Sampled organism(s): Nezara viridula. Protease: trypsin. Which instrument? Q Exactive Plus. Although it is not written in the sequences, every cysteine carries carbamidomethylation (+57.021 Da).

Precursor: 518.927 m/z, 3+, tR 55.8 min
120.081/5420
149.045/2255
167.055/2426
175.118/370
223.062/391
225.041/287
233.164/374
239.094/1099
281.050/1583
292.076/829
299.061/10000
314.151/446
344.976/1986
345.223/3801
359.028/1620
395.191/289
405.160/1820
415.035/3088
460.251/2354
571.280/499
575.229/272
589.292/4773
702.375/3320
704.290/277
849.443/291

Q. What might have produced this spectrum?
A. MCLISTFLEDGIR (confidence 0.99)

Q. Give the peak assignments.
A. F immonium 120.081 | y1 175.118 | b2 292.076 | y3 345.223 | b3 405.160 | y4 460.251 | y5-H2O 571.280 | y5 589.292 | y6 702.375 | y7 849.443

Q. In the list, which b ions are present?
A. b2 and b3.